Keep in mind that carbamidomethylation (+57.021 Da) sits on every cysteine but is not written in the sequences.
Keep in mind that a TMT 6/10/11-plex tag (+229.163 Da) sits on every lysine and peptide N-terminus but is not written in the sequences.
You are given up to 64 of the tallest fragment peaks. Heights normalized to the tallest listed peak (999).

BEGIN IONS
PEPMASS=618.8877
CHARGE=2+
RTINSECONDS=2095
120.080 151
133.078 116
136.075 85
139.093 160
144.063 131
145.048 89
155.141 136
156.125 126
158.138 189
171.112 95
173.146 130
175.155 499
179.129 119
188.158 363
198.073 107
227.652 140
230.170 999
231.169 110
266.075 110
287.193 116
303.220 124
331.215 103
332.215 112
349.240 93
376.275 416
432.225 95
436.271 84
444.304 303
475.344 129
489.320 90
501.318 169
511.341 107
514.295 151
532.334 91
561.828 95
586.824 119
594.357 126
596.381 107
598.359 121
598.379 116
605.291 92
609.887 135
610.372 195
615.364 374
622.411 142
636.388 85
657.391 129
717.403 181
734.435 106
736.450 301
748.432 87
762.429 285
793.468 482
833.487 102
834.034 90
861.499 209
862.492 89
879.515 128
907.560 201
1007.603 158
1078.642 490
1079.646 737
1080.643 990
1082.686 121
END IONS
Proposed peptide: TLGNFVK
Match probability: 98%
Chemical formula: C52[13C]8H99N11[15N]2O14; Monoisotopic mass: 1235.7644 Da; Precursor error: -2.8 ppm; Intensity explained: 37%; Backbone bonds with an ion: 6 of 6; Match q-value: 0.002; Measured neutral mass: 1235.761 Da; Residues whose order the peaks leave open: none
Ion assignments: 376.275: y1, 475.344: y2, 622.411: y3, 736.450: y4, 793.468: y5, 331.215: b1, 444.304: b2, 501.318: b3, 615.364: b4, 762.429: b5, 861.499: b6, 303.220: a1, 734.435: a5, 609.887: parent-H2O(2+), 610.372: parent-NH3(2+), 432.225: internal-LGNF, 120.080: imm. F, 230.170: tag ion

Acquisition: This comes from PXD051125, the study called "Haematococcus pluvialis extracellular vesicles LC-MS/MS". Sample conditions: organism: Haematococcus pluvialis; material: extracellular vesicles from culture medium; treatment: high light (350 µmol/m2/s) and sodium acetate (45 mM) stress; extract: exosome protein extraction kit, tryptic peptides; method: TMT labelling, HPLC fractionation, LC-MS/MS. The protein sample was treated with trypsin for digestion.